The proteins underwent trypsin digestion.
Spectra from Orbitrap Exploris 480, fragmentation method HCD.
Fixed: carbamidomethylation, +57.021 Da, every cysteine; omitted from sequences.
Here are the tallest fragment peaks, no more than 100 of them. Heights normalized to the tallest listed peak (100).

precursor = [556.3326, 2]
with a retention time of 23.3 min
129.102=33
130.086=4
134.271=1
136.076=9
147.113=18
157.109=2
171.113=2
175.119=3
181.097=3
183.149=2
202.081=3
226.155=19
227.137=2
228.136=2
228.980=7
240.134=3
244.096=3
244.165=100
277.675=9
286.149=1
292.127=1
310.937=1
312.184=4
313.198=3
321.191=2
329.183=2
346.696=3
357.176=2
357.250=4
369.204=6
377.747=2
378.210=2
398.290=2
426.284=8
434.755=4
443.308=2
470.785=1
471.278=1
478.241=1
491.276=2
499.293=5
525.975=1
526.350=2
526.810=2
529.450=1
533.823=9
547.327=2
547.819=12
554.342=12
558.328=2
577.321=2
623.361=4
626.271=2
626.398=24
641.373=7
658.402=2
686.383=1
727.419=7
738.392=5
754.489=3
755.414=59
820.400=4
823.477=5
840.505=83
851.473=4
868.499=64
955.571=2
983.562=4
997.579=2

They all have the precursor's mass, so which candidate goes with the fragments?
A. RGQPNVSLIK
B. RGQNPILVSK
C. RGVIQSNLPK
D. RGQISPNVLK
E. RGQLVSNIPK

The answer is C. The number of matched b and y ions is 2 for A, 2 for B, 15 for C, 2 for D and 13 for E.

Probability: 0.99
Ions assigned: y1-H2O = 129.102, y1-NH3 = 130.086, y1 = 147.113, int(SN) = 202.081, y2-H2O = 226.155, y2-NH3 = 227.137, int(NL) = 228.136, y2 = 244.165, b5²⁺ = 277.675, b6-H2O²⁺ = 312.184, b3 = 313.198, b6²⁺ = 321.191, int(IQS) = 329.183, y3 = 357.250, b7-H2O²⁺ = 369.204, b7²⁺ = 378.210, a4 = 398.290, b4 = 426.284, b8²⁺ = 434.755, a5 = 526.350, prec-H2O²⁺ = 547.327, prec-NH3²⁺ = 547.819, b5 = 554.342, y5 = 558.328, b6-H2O = 623.361, b6 = 641.373, y6 = 686.383, a7 = 727.419, b7-NH3 = 738.392, b7 = 755.414, a8 = 840.505, b8-NH3 = 851.473, b8 = 868.499